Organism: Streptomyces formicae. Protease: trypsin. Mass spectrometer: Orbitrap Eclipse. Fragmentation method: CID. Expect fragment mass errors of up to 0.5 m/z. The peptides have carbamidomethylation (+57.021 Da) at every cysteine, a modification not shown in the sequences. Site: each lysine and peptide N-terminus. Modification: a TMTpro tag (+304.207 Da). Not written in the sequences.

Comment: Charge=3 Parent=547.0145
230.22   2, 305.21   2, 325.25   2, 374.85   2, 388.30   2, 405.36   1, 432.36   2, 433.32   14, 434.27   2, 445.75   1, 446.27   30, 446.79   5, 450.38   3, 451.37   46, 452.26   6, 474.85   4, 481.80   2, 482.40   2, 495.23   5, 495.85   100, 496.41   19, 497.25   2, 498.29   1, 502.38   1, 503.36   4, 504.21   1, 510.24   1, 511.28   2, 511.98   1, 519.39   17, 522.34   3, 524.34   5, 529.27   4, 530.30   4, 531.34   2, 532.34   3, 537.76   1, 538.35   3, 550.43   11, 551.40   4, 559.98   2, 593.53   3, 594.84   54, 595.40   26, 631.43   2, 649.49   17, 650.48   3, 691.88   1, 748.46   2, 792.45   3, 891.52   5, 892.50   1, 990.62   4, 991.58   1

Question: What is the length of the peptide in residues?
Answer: Residues: 10.

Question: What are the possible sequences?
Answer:
1. TSIADVVVVK (confident)

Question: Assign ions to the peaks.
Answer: 495.85: b7^2+; 594.84: b9^2+; 451.37: y1; 446.27: b6^2+; 649.49: y3; 433.32: y1-H2O; 550.43: y2; 452.26: y1 iso1; 891.52: b6; 551.40: y2 iso1; 990.62: b7; 650.48: y3 iso1; 792.45: b5; 532.34: y2-H2O; 481.80: y6^2+; 374.85: y4^2+; 748.46: y4; 631.43: y3-H2O; 434.27: y1-H2O iso1; 892.50: b6 iso1; 991.58: b7 iso1

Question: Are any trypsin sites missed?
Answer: The peptide contains none.

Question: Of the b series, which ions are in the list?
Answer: b5, b6, b7 and b9.